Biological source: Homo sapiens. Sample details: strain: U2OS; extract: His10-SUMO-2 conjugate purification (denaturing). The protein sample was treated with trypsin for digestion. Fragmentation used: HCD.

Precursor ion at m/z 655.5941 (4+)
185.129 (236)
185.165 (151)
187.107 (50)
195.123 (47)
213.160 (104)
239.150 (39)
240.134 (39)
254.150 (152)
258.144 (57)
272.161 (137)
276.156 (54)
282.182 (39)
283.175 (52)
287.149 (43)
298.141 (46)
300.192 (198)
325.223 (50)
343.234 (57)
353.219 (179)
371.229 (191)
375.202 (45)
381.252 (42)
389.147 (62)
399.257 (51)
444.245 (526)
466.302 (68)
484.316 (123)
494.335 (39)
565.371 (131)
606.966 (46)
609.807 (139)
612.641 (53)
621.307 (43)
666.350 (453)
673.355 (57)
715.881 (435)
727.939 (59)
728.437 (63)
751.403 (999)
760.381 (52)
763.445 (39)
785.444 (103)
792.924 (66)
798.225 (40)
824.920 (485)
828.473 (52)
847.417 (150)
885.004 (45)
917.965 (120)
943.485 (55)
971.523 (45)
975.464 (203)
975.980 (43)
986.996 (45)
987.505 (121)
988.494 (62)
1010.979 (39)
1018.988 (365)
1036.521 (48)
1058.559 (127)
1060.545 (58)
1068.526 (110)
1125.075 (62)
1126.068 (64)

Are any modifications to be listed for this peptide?
Yes, as follows: oxidation on M10.

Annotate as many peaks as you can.
ion	m/z
y2	276.156
y4	444.245
y6	673.355
y7	760.381
y8	847.417
y9	975.464
y11++	609.807
y12++	666.350
y13++	715.881
y14++	751.403
y15++	824.920
y16++	917.965
y18++	1018.988
y19++	1068.526
y20++	1125.075
b2	185.129
b3	272.161
b4	371.229
b5	484.316
b8	785.444
b9	971.523
y2-H2O	258.144
y15-CH4SO++	792.924
y18-CH4SO++	986.996
y19-CH4SO++	1036.521
b3-H2O	254.150
b4-H2O	353.219
b5-H2O	466.302
b6-H2O	565.371
a4	343.234
internal VL-CO	185.165
internal SV	187.107
internal VL	213.160
internal SVL-H2O	282.182
internal PAE	298.141
internal SVL	300.192
internal SDW	389.147

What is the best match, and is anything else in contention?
{"LASVLVSDWM[Oxidation]AVIRSQSSTQPAEK": "confident"}

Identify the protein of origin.
Serine/threonine-protein phosphatase 1 regulatory subunit 10 (PPP1R10, Q96QC0), residues 132 to 155.

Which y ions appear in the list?
y2, y4, y6, y7, y8, y9, y11, y12, y13, y14, y15, y16, y18, y19 and y20.

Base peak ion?
m/z 751.403 is identified as y14++, representing the last 14 residues (AVIRSQSSTQPAEK), charge 2+.